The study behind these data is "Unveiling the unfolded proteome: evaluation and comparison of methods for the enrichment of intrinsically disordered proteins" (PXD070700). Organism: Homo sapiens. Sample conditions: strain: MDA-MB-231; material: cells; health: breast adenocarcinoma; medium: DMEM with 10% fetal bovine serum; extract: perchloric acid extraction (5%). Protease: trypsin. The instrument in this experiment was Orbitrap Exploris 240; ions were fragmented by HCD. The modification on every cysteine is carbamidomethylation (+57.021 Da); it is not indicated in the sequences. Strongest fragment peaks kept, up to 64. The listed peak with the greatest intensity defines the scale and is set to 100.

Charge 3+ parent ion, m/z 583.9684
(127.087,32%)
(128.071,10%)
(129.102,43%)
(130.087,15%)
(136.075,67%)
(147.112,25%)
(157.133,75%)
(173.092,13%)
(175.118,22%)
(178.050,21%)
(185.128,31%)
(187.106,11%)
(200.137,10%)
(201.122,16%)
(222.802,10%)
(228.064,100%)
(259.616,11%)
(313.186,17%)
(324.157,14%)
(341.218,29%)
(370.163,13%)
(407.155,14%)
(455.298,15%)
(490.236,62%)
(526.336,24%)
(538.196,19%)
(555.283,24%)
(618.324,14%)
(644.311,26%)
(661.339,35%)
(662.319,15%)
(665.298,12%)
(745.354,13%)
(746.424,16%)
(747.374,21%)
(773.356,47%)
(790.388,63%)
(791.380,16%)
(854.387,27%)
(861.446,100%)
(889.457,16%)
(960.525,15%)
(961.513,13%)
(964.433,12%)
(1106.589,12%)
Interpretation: KALAAAGYDVEK[Carbamyl]NNSR, good
Modified residues: carbamylation on K12 | Chemical formula: C73H120N24O26 | Theoretical neutral mass: 1748.8806 Da | Precursor error: +1.6 ppm | Intensity explained: 52% | Precursor neutral mass: 1748.883 Da | Residues whose order the peaks leave open: K1-A2, L3-A5, G7-Y8, N13-S15
Interpreted peaks: 175.12: y1 +R, 490.24: y4 +NNS, 661.34: y5 +K[Carbamyl], 790.39: y6 +E, 889.46: y7 +V, 200.14: b2 +KA, 455.30: b5 +LAA, 526.34: b6 +A, 746.42: b8 +GY, 861.45: b9 +D, 960.53: b10 +V, 644.31: y5-NH3, 773.36: y6-NH3, 157.13: int AL-CO, 185.13: int AL, 407.16: int AGYD, 136.08: Imm-Y